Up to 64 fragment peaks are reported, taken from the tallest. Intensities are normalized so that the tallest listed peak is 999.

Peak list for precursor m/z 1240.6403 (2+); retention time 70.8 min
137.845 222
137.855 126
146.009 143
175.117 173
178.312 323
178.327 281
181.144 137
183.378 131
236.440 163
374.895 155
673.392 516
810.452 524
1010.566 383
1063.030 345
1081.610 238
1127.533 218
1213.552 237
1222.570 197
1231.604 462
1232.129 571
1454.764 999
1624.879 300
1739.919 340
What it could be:
1. ILEGNDVDAVSQSAASIHGQTLVR [0.90]
Molecular formula: C104H174N32O38
Error: -0.3 ppm
Intensity explained: 64%
Measured neutral mass: 2479.266 Da
Residues whose order the peaks leave open: G4-V7, A9-V10, S11-A14, S16-I17, G19-V23
Fragment matches: 175.12 y1; 673.39 y6; 810.45 y7; 1010.57 y9; 1063.03 y21++; 1081.61 y10; 1127.53 y22++; 1232.13 precursor-NH3++; 1454.76 y14; 1624.88 y16; 1739.92 y17

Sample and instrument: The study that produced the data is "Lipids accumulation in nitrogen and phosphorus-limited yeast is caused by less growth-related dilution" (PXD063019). The study's record names Yarrowia lipolytica and Rhodotorula toruloides. Sample conditions: strain: IFO0880; material: cells; method: label-free data-dependent acquisition, Orbitrap Fusion Lumos. The protease used was trypsin. The method of fragmentation was HCD.